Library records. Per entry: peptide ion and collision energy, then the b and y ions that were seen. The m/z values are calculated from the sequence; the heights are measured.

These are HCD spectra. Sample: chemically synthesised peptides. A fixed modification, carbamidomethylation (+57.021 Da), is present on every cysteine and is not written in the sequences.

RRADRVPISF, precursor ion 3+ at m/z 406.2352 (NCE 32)
mz 166.086 abund 1000 [y1]
mz 253.118 abund 434 [y2]
mz 250.140 abund 382 [b4^2]
mz 328.191 abund 355 [b5^2]
mz 482.794 abund 237 [b8^2]
mz 426.252 abund 224 [b7^2]
mz 157.108 abund 105 [b2^2]
mz 377.725 abund 105 [b6^2]
mz 718.425 abund 105 [y6]
mz 499.274 abund 92 [b4]
mz 463.255 abund 39 [y4]
mz 526.310 abund 39 [b9^2]
mz 562.324 abund 26 [y5]
mz 904.489 abund 26 [y8]

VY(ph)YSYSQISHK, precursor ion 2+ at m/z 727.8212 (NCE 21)
mz 343.105 abund 1000 [b2]
mz 1112.537 abund 800 [y9]
mz 699.378 abund 510 [y6]
mz 949.474 abund 420 [y8]
mz 678.287 abund 380 [y10^2]
mz 506.169 abund 370 [b3]
mz 371.204 abund 340 [y3]
mz 862.442 abund 310 [y7]
mz 593.201 abund 250 [b4]
mz 1084.439 abund 190 [b8]
mz 484.288 abund 180 [y4]
mz 556.772 abund 180 [y9^2]
mz 147.113 abund 160 [y1]
mz 612.346 abund 140 [y5]
mz 284.172 abund 110 [y2]
mz 1308.530 abund 100 [b10]
mz 756.264 abund 60 [b5]
mz 843.296 abund 60 [b6]
mz 971.355 abund 50 [b7]

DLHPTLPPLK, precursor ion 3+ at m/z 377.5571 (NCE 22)
mz 454.302 abund 1000 [y4]
mz 227.655 abund 790 [y4^2]
mz 564.278 abund 530 [b5]
mz 357.250 abund 400 [y3]
mz 677.362 abund 310 [b6]
mz 366.177 abund 210 [b3]
mz 147.113 abund 120 [y1]
mz 260.197 abund 80 [y2]
mz 451.777 abund 80 [y8^2]
mz 282.642 abund 70 [b5^2]
mz 383.247 abund 50 [y7^2]
mz 765.487 abund 40 [y7]

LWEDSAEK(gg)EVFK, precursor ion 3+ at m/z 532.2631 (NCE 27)
mz 741.349 abund 1000 [y11^2]
mz 648.309 abund 670 [y10^2]
mz 300.171 abund 500 [b2]
mz 764.430 abund 390 [y5]
mz 294.181 abund 320 [y2]
mz 893.473 abund 290 [y6]
mz 147.113 abund 260 [y1]
mz 526.275 abund 250 [y8^2]
mz 522.292 abund 230 [y4]
mz 1166.569 abund 190 [y9]
mz 583.788 abund 160 [y9^2]
mz 1051.542 abund 140 [y8]
mz 482.759 abund 130 [y7^2]
mz 393.250 abund 120 [y3]
mz 964.510 abund 100 [y7]
mz 631.272 abund 90 [b5]
mz 447.240 abund 70 [y6^2]
mz 1295.611 abund 70 [y10]
mz 382.719 abund 50 [y5^2]
mz 429.213 abund 50 [b3]
mz 544.240 abund 40 [b4]
mz 702.309 abund 40 [b6]

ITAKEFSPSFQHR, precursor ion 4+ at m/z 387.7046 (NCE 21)
mz 478.909 abund 1000 [y12^3]
mz 386.198 abund 310 [y6^2]
mz 445.226 abund 270 [y11^3]
mz 421.547 abund 100 [y10^3]
mz 440.236 abund 90 [y3]
mz 567.770 abund 90 [y9^2]
mz 674.337 abund 80 [y5]
mz 429.714 abund 70 [y7^2]
mz 587.305 abund 70 [y4]
mz 631.817 abund 70 [y10^2]
mz 312.178 abund 60 [y2]
mz 215.139 abund 50 [b2]
mz 771.390 abund 50 [y6]
mz 503.249 abund 40 [y8^2]
mz 175.119 abund 30 [y1]
mz 294.156 abund 30 [y4^2]
mz 257.801 abund 20 [y6^3]
mz 337.672 abund 20 [y5^2]
mz 667.336 abund 10 [y11^2]